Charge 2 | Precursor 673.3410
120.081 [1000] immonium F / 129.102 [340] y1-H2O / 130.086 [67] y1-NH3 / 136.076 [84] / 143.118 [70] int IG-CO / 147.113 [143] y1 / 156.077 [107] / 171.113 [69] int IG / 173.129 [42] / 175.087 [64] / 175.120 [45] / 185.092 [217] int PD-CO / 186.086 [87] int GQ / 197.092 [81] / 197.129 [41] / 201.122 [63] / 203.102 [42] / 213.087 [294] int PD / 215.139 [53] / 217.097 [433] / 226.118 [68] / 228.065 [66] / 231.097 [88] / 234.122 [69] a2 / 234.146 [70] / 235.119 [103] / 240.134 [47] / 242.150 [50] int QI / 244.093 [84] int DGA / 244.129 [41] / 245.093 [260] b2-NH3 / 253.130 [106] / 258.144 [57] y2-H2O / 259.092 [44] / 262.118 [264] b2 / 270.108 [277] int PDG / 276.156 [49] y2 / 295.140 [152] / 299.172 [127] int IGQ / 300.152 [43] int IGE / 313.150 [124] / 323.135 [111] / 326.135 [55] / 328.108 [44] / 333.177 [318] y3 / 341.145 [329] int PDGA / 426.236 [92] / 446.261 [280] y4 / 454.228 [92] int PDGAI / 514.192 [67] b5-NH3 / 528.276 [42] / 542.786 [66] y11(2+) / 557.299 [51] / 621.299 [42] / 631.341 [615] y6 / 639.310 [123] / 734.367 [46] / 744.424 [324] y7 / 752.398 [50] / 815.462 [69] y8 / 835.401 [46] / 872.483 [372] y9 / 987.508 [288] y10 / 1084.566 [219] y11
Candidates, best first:
#1 FNPDGAIGQIGEK, very high
PTMs: none
Precursor mass error: +0.1 ppm
Backbone bonds with an ion: 10 of 12
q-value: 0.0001
Neutral mass: 1344.667 Da
Order not shown by the fragments: F1-N2, G8-Q9

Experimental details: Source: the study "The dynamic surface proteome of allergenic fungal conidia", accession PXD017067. The sample: organism: Alternaria alternata; material: resting conidia. Digestion of the proteins employed trypsin. Instrument | Q Exactive.